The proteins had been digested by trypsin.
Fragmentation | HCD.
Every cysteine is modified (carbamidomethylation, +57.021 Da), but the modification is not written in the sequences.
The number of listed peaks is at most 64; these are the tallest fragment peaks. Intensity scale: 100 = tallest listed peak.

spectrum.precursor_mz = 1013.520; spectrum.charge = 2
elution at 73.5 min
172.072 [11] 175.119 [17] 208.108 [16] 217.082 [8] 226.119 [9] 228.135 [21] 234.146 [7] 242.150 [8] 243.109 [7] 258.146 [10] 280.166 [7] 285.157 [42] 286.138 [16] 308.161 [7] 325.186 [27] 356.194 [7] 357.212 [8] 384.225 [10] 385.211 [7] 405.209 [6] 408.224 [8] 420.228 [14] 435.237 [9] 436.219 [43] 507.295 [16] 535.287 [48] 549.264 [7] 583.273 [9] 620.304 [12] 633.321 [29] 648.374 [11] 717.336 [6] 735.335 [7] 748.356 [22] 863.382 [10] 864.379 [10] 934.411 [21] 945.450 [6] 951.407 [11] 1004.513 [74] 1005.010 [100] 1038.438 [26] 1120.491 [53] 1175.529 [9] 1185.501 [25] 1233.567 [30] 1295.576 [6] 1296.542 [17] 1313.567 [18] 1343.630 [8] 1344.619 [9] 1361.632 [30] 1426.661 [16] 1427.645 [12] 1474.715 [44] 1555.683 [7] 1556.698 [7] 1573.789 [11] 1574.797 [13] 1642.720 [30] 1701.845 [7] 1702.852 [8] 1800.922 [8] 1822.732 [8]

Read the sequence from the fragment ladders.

A precursor at m/z 1013.520 with charge 2+ means a neutral mass of 2025.025 Da.

y series from the C-terminal end, starting value H2O + H+ (19.018):
y1 175.119: +156.101 = R
y3 405.209: +230.090 = a gap that fits E + T, or M + V (order open)
y5 633.321: +228.112 = a gap that fits D + L/I, or E + V, or M + P (order open)
y6 748.356: +115.035 = D
y7 863.382: +115.026 = D
y8 934.411: +71.029 = A
y9 1120.491: +186.080 = W
y10 1233.567: +113.076 = L/I
y11 1361.632: +128.065 = Q
y12 1474.715: +113.083 = L/I
y13 1573.789: +99.074 = V
y14 1701.845: +128.056 = Q
y15 1800.922: +99.077 = V
End of the y ladder to MH+: 225.11 = a gap that fits P + Q (order open)

b ions in order from the N-terminus, measured from a proton (1.007):
b2 226.119: +225.112 = a gap that fits P + Q (order open)
b3 325.186: +99.067 = V

From these steps alone: [225.112]VQVLQLWADD[228.112][230.090]R. Mass does not tell L from I, so L stands for either.

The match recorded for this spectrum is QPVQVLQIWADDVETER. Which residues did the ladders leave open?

The gap of 225.112 is QP, calculated 225.111.
The gap of 228.112 is VE, calculated 228.111.
The gap of 230.090 is TE, calculated 230.090.
Calculated mass 2025.017 Da; observed 2025.025 Da.

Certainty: 0.99
Matched peaks: 1005.010 precursor-NH3++, 1004.513 precursor-H2O++, 1120.491 y9, 535.287 b5-NH3, 1474.715 y12, 436.219 b4-NH3, 1233.567 y10, 1361.632 y11, 633.321 y5, 325.186 b3, 748.356 y6, 228.135 int(VQ), 934.411 y8, 175.119 y1, 208.108 b2-H2O, 1574.797 y13 iso1, 648.374 b6-NH3, 1573.789 y13, 863.382 y7, 435.237 b4-H2O, 1344.619 y11-NH3, 226.119 b2, 1343.630 y11-H2O, 1702.852 y14 iso1, 242.150 int(LQ), 1800.922 y15, 1701.845 y14, 308.161 b3-NH3, 405.209 y3
Likely co-fragmented peptide: NGLVSEIQFSSEDAEWSK (2+, m/z 1013.47): 172.072 b2, 234.146 y2, 285.157 b3, 384.225 b4, 549.264 y4, 620.304 y5, 735.335 y6, 864.379 y7, 951.407 y8, 1038.438 y9, 1185.501 y10, 1313.567 y11, 1555.683 y13, 1642.720 y14